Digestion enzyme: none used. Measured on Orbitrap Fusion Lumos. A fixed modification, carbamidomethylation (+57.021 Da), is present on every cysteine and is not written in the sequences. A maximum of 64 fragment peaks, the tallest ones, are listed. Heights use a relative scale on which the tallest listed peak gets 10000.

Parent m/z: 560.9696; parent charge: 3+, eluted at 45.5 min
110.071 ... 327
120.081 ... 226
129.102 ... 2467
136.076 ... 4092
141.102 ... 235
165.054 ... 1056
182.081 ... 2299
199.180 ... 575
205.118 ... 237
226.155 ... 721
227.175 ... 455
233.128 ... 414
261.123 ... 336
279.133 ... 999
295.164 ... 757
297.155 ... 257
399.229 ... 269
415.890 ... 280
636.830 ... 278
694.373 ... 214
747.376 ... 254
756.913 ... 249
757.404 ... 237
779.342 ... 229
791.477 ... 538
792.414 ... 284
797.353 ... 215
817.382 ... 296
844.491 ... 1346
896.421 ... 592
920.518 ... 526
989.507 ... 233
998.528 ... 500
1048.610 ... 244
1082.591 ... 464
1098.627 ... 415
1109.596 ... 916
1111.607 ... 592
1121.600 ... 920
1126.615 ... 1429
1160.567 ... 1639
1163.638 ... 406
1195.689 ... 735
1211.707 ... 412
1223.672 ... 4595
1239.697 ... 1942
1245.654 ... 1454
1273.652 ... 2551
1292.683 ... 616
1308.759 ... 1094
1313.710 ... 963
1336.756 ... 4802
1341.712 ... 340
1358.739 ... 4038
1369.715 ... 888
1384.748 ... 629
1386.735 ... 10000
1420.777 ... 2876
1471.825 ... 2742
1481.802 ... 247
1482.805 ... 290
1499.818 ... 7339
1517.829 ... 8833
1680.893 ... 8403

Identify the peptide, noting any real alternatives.
1) YPKEDKENRILLY [99%]

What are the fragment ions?
1386.735,b11+
1517.829,y12+
1680.893,precursor+
1499.818,b12+
136.076,immonium Y
1358.739,a11+
1420.777,y11+
1471.825,a12+
1273.652,b10+
182.081,y1+
1160.567,b9+
1245.654,a10+
1369.715,b11-NH3+
295.164,y2+
226.155,int PK
1292.683,y10+
199.180,int IL-CO
791.477,y6+
920.518,y7+
227.175,int IL
233.128,a2+
1163.638,y9+
261.123,b2+
1482.805,b12-NH3+
1481.802,b12-H2O+
1048.610,y8+

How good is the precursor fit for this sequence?
-0.8 ppm, based on a calculated m/z of 560.9700.

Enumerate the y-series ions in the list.
y1, y2, y6, y7, y8, y9, y10, y11 and y12.

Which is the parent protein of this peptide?
DNA-directed RNA polymerase II subunit RPB9 (POLR2I, P36954, Homo sapiens), residues 25 to 37.